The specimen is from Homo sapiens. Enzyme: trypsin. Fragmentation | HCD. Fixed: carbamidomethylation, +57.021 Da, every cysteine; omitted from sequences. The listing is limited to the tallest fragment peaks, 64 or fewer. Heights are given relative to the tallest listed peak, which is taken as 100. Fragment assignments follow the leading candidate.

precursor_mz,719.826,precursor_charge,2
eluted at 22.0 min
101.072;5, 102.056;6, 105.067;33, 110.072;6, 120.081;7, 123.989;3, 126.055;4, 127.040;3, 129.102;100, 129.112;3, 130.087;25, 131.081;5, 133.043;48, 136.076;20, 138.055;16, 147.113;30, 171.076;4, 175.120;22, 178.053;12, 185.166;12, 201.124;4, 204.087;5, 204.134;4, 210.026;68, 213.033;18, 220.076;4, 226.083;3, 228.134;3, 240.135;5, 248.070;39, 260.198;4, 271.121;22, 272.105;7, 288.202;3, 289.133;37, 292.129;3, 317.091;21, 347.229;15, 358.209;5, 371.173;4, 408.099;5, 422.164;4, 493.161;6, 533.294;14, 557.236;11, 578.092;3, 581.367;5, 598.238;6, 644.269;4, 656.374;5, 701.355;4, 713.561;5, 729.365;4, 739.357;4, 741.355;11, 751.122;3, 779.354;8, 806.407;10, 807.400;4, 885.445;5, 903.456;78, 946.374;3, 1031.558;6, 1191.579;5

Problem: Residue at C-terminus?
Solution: Residue: lysine (K).

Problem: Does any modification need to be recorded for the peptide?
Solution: No, there is none to report.

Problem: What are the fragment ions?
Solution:
147.113	y1
260.198	y2
347.229	y3
533.294	y5
806.407	y7
903.456	y8
1031.558	y9
1191.579	y10
248.070	b2
408.099	b3
129.102	y1-H2O
130.087	y1-NH3
701.355	y6-H2O
885.445	y8-H2O
220.076	a2
371.173	internal PSW
557.236	internal PSWGE
644.269	internal PSWGES
102.056	imm E
133.043	imm C(cam)

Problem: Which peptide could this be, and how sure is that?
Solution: SCCKPSWGESLK (0.99)

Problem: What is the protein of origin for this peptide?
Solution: Dynein axonemal heavy chain 8 (DNAH8, Q96JB1), residues 3208 to 3219.